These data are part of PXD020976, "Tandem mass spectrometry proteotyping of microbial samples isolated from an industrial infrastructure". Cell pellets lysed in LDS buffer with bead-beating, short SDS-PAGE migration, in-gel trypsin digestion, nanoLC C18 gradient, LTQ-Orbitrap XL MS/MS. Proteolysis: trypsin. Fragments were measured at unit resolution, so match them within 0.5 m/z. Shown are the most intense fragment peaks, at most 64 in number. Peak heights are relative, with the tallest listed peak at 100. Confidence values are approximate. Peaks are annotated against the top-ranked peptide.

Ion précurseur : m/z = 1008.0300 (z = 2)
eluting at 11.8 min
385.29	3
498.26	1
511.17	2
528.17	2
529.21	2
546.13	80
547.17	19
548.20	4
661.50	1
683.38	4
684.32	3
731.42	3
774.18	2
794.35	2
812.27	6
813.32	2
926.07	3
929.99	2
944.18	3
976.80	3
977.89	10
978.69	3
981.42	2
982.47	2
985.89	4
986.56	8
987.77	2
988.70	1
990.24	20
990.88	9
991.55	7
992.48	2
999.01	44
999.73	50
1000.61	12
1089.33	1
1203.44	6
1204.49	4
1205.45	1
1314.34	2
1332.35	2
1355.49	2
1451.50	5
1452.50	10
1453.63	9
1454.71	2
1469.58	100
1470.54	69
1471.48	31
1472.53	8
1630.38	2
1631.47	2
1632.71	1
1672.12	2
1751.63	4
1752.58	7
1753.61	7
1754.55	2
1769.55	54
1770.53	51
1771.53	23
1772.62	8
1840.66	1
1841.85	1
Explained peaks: 546.13 = y6, 774.18 = y8 +ID, 1203.44 = y12, 1332.35 = y13 +E, 929.99 = y18^2, 683.38 = b6, 812.27 = b7 +E, 1469.58 = b13, 1769.55 = b17, 528.17 = y6-18, 1451.50 = b13-18, 1452.50 = b13-17, 1751.63 = b17-18, 1752.58 = b17-17, 999.01 = parent-18^2, 999.73 = parent-17^2, 547.17 = y6+i, 684.32 = b6+i, 813.32 = b7+i, 1204.49 = y12+i, 1453.63 = b13-17+i, 1470.54 = b13+i, 1753.61 = b17-17+i, 1770.53 = b17+i
Assignment: RVEIGKENTTIIDGAGDAR
Confidence: 99%
Modified residues: none | Molecular formula: C83H143N27O31 | Explained intensity: 73% | Bond coverage: 6 of 18 | Observed mass: 2014.045 Da | Order not fixed by the main ion series: V2-K6, N8-I11, I12-D13, G14-D17, A18-R19